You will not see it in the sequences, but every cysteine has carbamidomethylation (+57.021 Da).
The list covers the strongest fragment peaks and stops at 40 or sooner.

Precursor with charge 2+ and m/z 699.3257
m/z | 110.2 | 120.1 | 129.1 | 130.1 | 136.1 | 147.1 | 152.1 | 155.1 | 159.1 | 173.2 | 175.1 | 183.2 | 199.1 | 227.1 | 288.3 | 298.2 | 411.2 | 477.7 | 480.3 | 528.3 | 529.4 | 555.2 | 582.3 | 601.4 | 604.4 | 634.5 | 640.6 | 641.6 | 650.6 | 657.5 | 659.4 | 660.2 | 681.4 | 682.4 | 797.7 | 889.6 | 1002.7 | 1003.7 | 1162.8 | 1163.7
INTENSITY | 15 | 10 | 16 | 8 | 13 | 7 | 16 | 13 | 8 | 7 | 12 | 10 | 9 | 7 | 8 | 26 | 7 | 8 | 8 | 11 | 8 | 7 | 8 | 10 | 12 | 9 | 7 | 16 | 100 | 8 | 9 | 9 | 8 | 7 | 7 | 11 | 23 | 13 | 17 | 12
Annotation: Imm-Y = 136.1, y1 = 175.1, y2 = 288.3, b2 = 298.2, b3 = 411.2, b4-98 = 480.3, y5-17 = 640.6, parent-98^2+ = 650.6, y5 = 657.5, y7-98 = 889.6, y8-98 = 1002.7, y8-98 isotope = 1003.7, y9-98 = 1162.8, y9-98 isotope = 1163.7
Putative IDs:
#1 HCLS[+79.9663]YQQLLR - 0.99
Precursor mass error: +3.3 ppm | Matched intensity: 51% | Bonds covered: 5 of 9 | From protein: 3-hydroxy-3-methylglutaryl-CoA lyase, cytoplasmic (HMGCLL1, Q8TB92) | Position in protein: 10-19 | Taxon: Homo sapiens | Observed mass: 1396.637 Da

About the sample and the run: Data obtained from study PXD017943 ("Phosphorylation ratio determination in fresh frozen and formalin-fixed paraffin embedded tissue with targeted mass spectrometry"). Species: Homo sapiens. Tissue sections lysed in Rapigest (FFPE after xylene/ethanol deparaffinisation, 90°C), reduced, alkylated, trypsin digested, spiked with SIL peptides, C18 desalted and Fe-NTA enriched on AssayMAP Bravo; PRM on Orbitrap Fusion Lumos. Sample conditions: material: fresh frozen brain tissue; clinical group: normal brain. Instrument of acquisition: Orbitrap Fusion Lumos. Expect fragment mass errors of up to 0.5 m/z.